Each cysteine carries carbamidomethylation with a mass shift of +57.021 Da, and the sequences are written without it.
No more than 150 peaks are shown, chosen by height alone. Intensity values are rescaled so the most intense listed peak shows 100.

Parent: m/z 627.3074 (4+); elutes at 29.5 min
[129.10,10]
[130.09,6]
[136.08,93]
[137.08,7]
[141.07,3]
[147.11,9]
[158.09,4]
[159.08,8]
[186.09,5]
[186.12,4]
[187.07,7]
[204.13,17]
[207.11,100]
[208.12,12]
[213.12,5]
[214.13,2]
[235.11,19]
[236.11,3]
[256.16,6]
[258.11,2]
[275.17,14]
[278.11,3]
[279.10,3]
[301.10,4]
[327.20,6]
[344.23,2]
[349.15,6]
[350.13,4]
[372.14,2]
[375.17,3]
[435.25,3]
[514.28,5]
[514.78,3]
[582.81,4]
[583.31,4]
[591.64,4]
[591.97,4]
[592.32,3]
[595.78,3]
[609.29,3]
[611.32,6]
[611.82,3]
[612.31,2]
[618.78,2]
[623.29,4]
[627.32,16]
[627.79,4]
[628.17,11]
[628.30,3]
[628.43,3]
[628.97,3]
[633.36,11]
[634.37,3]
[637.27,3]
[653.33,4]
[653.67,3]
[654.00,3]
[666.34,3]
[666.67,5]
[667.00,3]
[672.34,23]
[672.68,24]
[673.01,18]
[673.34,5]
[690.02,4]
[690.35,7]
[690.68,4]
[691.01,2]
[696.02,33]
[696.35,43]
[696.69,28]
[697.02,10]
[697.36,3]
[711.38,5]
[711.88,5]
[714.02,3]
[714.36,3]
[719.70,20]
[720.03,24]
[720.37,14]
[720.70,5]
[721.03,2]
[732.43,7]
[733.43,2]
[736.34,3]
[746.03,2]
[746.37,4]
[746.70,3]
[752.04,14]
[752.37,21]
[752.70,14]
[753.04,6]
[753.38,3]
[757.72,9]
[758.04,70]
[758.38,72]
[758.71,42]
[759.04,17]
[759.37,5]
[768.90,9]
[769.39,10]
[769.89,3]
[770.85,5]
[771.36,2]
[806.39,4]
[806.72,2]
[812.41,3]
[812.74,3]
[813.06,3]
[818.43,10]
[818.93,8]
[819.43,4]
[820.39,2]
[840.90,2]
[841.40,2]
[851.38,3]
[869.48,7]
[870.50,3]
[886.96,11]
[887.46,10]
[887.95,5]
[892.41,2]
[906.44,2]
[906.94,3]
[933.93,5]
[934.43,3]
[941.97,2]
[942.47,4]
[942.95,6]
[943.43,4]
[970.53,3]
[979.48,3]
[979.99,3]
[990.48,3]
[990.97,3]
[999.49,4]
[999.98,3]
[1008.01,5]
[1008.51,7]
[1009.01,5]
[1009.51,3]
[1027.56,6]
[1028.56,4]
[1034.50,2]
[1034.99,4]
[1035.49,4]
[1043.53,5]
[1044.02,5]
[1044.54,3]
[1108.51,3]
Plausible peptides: {"AYNAAGGQHVDSIGHGTHVSGTIAGK with an M+1 precursor": "toss-up", "AYNAAGGQ(deam)HVDSIGHGTHVSGTIAGK": "long shot", "AYN(deam)AAGGQHVDSIGHGTHVSGTIAGK": "long shot"}
What each peak is (top candidate): a_2 (207.11) | imm. Y (136.08) | y_22+++ iso1 (696.35) | y_22+++ (696.02) | y_22+++ iso2 (696.69) | y_23+++ iso1 (720.03) | y_21+++ iso1 (672.68) | y_21+++ (672.34) | y_23+++ (719.70) | b_2 (235.11) | y_21+++ iso2 (673.01) | y_2 (204.13) | y_23+++ iso2 (720.37) | y_3 (275.17) | a_2 iso1 (208.12) | y_18++ (886.96) | y_7 (633.36) | y_16++ iso1 (769.39) | y_1-H2O (129.10) | y_18++ iso1 (887.46) | y_22+++ iso3 (697.02) | y_17++ (818.43) | y_24+++ (757.72) | y_16++ (768.90) | y_1 (147.11) | y_17++ iso1 (818.93) | int GT (159.08) | y_8 (732.43) | imm. Y iso1 (137.08) | y_9 (869.48) | y_21++ iso1 (1008.51) | y_11 (1027.56) | y_1-NH3 (130.09) | y_13++ (611.32) | b_3 (349.15) | int NA (186.09) | y_15++ (711.38) | y_11++ (514.28) | y_21++ (1008.01) | y_15++ iso1 (711.88) | y_21++ iso2 (1009.01) | y_22++ (1043.53) | y_23+++ iso3 (720.70) | y_21+++ iso3 (673.34) | y_2-H2O (186.12) | y_18+++ (591.64) | int NA-CO (158.09) | y_17++ iso2 (819.43) | y_21-NH3++ (999.49) | y_19-NH3++ (942.47) | y_12++ (582.81) | y_20+++ (653.33) | y_11 iso1 (1028.56) | y_12++ iso1 (583.31) | y_9++ (435.25) | y_13++ iso1 (611.82) | y_16++ iso2 (769.89) | y_11++ iso1 (514.78) | y_20+++ iso2 (654.00) | int GT-H2O (141.07) | y_21-NH3++ iso1 (999.98) | y_10 (970.53) | y_21++ iso3 (1009.51) | y_7 iso1 (634.37) | int YN (278.11) | b_2 iso1 (236.11) | y_20+++ iso1 (653.67) | y_19-H2O++ (941.97) | y_8 iso1 (733.43)

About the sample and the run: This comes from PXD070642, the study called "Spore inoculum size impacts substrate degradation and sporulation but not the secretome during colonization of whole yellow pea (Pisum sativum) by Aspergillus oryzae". Species in the dataset: Lathyrus oleraceus and Aspergillus oryzae RIB40. Recorded for this sample: material: aqueous extract of colonized pea; time: 7 days; medium: whole yellow pea (solid-state fermentation). Peptides were produced with trypsin as the protease. The spectra were recorded on Orbitrap Exploris 480.